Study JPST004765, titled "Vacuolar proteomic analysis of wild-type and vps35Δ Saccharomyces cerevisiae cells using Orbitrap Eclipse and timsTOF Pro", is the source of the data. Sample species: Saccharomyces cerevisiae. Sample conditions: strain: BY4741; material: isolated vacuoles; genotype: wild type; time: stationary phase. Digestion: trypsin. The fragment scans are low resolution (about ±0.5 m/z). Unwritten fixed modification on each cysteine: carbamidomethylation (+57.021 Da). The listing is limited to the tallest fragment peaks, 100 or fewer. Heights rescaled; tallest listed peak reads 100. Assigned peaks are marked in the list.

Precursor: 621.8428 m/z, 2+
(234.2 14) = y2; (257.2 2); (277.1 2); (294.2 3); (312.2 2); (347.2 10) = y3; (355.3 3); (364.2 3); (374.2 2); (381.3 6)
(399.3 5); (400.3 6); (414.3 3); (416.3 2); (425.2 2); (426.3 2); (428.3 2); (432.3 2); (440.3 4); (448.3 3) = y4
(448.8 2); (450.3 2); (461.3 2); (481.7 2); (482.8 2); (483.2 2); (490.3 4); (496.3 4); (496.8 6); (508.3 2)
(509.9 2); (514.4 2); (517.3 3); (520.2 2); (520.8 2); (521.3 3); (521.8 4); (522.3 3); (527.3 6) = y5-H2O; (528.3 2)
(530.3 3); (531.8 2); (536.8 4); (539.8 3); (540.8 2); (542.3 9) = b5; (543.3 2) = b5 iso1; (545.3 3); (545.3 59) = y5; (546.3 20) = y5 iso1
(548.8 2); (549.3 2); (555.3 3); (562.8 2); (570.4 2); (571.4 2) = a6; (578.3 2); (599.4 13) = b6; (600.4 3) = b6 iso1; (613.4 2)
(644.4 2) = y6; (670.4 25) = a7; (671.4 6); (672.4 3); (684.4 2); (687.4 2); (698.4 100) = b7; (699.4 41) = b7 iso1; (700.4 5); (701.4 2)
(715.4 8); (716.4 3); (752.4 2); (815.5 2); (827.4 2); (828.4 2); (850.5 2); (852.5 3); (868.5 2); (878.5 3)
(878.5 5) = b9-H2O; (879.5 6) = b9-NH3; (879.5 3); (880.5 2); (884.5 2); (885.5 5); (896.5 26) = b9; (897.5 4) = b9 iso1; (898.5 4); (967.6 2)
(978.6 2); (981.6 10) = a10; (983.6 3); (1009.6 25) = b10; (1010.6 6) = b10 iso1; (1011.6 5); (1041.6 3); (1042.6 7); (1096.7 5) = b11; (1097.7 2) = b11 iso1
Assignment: RTGQVGVPTISQ
Confidence: 99%
Theoretical neutral mass: 1241.6728 Da; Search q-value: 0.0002; Specificity: one end was not made by the enzyme; Residues the ladder does not order: R1-V5